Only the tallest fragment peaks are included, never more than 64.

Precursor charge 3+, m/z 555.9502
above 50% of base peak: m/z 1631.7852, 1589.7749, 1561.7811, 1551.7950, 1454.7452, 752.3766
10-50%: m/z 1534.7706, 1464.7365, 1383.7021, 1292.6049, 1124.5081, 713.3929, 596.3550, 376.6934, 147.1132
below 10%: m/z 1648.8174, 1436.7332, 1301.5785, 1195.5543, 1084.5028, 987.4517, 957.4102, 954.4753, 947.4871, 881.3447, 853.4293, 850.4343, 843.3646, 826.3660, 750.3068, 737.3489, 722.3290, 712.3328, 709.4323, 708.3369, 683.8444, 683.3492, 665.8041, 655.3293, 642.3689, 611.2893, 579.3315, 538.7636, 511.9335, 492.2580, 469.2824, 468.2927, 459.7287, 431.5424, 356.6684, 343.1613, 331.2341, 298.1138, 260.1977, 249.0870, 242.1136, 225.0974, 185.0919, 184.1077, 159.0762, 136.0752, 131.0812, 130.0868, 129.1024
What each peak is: 147.11 = y(1) +K; 260.20 = y(2) +L; 331.23 = y(3) +A; 468.29 = y(4) +H; 596.36 = y(5) +Q; 709.43 = y(6) +L; 1383.70 = y(11); 1454.75 = y(12) +A; 1551.80 = y(13) +P; 826.37 = b(7); 957.41 = b(8) +M; 129.10 = y(1)-H2O; 130.09 = y(1)-NH3; 579.33 = y(5)-NH3; 683.35 = y(11)-H2O++; 683.84 = y(11)-NH3++; 1436.73 = y(12)-H2O; 1534.77 = y(13)-NH3; 184.11 = a(2)
Candidates, best first:
* NPAEREEMLQHALK (0.99)
Modified residues: none
Backbone bonds with an ion: 10 of 13
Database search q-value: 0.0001

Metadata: The study's record names Spodoptera frugiperda and Trichoplusia ni. Cleaved with trypsin. Where isotope peaks gave a fragment's charge, it was converted to its singly charged m/z.